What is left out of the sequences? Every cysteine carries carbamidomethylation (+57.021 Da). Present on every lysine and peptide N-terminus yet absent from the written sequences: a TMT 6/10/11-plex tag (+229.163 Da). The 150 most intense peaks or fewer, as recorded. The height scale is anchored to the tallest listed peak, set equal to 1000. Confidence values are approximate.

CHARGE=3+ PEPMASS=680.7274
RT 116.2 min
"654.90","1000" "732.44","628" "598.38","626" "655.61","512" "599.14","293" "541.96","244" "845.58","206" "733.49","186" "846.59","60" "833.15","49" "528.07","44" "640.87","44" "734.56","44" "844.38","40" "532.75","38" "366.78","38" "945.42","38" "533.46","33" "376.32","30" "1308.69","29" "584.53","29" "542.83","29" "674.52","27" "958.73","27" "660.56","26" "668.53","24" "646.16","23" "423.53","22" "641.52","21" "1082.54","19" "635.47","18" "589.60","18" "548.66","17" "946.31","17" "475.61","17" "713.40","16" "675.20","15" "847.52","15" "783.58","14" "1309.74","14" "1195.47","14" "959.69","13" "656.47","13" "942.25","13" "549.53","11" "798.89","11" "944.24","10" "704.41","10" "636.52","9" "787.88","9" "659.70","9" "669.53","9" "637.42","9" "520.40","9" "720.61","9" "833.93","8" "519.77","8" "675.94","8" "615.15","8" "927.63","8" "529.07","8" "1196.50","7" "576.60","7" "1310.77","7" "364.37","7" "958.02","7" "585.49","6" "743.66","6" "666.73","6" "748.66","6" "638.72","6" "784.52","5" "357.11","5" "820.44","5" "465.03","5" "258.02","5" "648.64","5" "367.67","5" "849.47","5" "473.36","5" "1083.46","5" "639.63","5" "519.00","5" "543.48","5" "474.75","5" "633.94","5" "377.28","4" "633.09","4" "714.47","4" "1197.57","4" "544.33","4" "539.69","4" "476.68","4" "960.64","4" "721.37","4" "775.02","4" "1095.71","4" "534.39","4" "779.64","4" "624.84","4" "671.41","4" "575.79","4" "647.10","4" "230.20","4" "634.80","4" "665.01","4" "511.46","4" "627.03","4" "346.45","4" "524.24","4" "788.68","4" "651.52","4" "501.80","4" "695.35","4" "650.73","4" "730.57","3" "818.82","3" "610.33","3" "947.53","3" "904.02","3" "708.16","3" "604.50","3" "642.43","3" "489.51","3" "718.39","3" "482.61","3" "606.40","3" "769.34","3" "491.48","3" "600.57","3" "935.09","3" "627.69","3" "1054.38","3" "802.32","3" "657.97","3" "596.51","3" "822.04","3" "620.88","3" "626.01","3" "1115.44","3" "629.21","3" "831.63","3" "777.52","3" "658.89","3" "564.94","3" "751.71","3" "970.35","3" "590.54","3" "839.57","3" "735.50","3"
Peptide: EQIIMTHILPCVK (secure)
Modified residues: only the fixed ones
Chemical formula: C86[13C]8H160N20[15N]2O23S2
Calculated mass: 2039.1677 Da
Mass error: -3.6 ppm
Protein's organism: Sparus aurata
Peak assignments: 366.78 y4^2, 376.32 y1, 377.28 y1 isotope, 423.53 y5^2, 532.75 b7-H2O^2, 541.96 b7^2, 598.38 b8^2, 654.90 b9^2, 732.44 y4, 733.49 y4 isotope, 844.38 b5, 845.58 y5, 846.59 y5 isotope, 945.42 b6, 946.31 b6 isotope, 958.73 y6, 959.69 y6 isotope, 1308.69 b9, 1309.74 b9 isotope

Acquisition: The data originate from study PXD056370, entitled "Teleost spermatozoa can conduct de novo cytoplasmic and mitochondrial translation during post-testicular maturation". Sample species: Sparus aurata. The digestion used trypsin. The experiment used CID for fragmentation. Fragment m/z values are accurate only to about 0.5.